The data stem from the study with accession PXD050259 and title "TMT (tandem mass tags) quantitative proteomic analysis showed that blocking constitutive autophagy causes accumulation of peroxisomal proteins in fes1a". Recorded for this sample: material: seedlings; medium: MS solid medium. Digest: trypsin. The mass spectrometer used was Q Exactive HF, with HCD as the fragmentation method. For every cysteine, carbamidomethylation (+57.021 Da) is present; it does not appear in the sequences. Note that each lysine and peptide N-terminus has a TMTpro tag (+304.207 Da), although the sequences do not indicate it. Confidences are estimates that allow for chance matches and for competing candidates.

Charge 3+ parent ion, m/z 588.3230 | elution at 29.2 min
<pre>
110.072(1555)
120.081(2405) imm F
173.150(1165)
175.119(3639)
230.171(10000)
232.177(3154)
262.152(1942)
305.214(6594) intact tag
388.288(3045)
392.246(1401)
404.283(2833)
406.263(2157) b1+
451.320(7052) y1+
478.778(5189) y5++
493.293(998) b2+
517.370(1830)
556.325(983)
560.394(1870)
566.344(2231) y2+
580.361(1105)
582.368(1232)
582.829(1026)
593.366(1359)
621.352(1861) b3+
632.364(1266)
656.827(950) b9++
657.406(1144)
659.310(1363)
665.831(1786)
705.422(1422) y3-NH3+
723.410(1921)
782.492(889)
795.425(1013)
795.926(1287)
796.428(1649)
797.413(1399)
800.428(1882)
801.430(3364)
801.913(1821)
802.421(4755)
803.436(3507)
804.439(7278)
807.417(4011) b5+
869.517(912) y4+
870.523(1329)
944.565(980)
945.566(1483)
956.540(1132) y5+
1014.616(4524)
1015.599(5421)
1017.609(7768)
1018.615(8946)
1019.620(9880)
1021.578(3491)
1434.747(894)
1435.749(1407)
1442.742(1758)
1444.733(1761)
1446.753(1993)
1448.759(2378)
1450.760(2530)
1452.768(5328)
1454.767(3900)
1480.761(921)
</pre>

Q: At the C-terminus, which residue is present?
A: That is lysine (K).

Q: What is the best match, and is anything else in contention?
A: TSQADSFRDK (near certain)